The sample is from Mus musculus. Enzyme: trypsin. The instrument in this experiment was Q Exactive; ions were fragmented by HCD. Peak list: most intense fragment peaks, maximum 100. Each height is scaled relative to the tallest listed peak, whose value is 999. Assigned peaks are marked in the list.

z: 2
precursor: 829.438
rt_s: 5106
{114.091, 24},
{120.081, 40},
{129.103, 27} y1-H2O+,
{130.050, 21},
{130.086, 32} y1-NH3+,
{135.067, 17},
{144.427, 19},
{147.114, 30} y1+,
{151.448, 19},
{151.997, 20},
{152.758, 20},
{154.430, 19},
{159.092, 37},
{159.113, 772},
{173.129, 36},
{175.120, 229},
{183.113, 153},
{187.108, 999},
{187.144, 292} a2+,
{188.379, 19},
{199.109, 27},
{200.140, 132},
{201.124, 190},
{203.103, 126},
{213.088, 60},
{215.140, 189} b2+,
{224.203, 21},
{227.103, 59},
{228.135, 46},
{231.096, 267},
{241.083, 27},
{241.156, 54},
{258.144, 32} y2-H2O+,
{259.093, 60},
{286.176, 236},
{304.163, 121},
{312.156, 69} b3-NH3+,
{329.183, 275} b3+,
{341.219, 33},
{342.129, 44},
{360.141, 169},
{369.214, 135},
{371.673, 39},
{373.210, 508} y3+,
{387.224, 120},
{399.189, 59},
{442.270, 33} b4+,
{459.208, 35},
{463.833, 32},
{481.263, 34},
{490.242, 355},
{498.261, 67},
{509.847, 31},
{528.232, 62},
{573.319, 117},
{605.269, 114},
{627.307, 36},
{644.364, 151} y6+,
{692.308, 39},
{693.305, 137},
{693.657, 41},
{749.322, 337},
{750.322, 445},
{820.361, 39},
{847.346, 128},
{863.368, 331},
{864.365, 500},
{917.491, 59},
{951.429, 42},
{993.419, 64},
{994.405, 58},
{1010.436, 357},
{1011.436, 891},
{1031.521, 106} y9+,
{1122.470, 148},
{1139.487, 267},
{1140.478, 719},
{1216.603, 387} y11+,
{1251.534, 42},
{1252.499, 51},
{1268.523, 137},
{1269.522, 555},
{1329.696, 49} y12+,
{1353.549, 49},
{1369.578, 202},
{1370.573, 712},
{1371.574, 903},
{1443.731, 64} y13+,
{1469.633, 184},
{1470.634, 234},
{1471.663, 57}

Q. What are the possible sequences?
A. TLNLGQNC[Carbamidomethyl]IASLPEK
How sure: high, 99%
Probably mixed in: SVVTEEFNGSDWER (2+, m/z 827.88): y1+ 175.120, b2+ 187.108, b3+ 286.176, y2+ 304.163, b4+ 387.224, y3+ 490.242, y4+ 605.269, y6+ 749.322, y7+ 863.368, y8+ 1010.436, y9+ 1139.487, y10+ 1268.523, y11+ 1369.578